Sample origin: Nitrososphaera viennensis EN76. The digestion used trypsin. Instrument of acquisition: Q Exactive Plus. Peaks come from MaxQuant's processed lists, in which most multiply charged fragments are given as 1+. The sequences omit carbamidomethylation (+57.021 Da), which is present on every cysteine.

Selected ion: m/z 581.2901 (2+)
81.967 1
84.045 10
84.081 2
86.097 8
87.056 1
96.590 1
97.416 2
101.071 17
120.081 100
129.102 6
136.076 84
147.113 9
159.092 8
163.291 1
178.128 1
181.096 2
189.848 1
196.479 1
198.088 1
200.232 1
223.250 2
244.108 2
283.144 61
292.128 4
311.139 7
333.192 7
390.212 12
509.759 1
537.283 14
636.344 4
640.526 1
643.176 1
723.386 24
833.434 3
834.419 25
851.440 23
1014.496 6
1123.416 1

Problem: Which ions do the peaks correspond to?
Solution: [(147.113, "y1 +K"), (333.192, "y2 +W"), (390.212, "y3 +G"), (537.283, "y4 +F"), (636.344, "y5 +V"), (723.386, "y6 +S"), (851.440, "y7 +Q"), (1014.496, "y8 +Y"), (311.139, "b2 +FY"), (129.102, "y1-H2O"), (833.434, "y7-H2O"), (834.419, "y7-NH3"), (283.144, "a2"), (244.108, "int GW"), (292.128, "int YQ"), (84.045, "imm Q-NH3"), (84.081, "imm K-NH3"), (101.071, "imm Q"), (120.081, "imm F"), (136.076, "imm Y"), (159.092, "imm W")]

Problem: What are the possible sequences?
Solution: FYQSVFGWK (confidence 0.99)